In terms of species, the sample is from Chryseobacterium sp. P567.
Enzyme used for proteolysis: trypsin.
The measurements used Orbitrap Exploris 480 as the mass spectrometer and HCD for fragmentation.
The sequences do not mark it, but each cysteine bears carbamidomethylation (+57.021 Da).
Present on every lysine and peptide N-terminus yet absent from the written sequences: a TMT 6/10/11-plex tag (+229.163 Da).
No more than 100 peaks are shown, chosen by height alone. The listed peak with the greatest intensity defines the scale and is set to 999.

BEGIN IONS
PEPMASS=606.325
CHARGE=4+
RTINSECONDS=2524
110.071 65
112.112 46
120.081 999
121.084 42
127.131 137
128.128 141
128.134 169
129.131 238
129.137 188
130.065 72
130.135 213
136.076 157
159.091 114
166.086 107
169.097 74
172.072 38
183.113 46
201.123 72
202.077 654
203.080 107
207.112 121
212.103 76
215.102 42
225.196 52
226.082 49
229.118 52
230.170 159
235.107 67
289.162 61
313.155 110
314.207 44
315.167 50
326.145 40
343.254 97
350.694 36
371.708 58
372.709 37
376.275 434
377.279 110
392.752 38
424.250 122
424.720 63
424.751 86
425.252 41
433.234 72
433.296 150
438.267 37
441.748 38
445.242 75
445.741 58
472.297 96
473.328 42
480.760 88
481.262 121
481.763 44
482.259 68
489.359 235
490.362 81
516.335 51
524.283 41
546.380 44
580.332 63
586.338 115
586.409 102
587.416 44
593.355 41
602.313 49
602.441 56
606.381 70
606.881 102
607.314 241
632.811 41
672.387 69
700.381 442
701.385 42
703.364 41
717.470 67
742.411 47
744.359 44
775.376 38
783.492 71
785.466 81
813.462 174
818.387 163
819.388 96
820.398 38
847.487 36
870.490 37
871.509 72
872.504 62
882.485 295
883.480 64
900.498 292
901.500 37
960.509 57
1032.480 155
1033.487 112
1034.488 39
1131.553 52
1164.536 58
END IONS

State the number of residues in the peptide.
The peptide has 18 residues.

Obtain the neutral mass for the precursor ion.
2421.271 Da, found by subtracting 1.00728 from the m/z and multiplying the difference by 4.

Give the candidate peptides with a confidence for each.
EGWTDVDVIVTMPAVM(ox)GK
Estimated confidence: 0.99

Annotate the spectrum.
127.131 (tag reporter), 128.128 (tag reporter), 128.134 (tag reporter), 129.131 (tag reporter), 129.137 (tag reporter), 130.135 (tag reporter), 159.091 (immonium W), 230.170 (tag ion), 376.275 (y(1)), 377.279 (y(1) isotope), 424.250 (y(6) 2+), 424.751 (y(6) 2+ isotope), 425.252 (y(6) 2+ 2nd isotope), 433.296 (y(2)), 516.335 (y(3)-CH4SO), 580.332 (y(3)), 602.313 (b(3)), 703.364 (b(4)), 783.492 (y(6)-CH4SO), 818.387 (b(5)), 819.388 (b(5) isotope), 820.398 (b(5) 2nd isotope), 847.487 (y(6)), 1032.480 (b(7)), 1033.487 (b(7) isotope), 1034.488 (b(7) 2nd isotope), 1131.553 (b(8))

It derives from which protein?
Large ribosomal subunit protein uL1 (rplA, A0A1Z3W5K2, Chryseobacterium indologenes), residues 106 to 123 (shared; other genes: 1).

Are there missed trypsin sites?
No, none.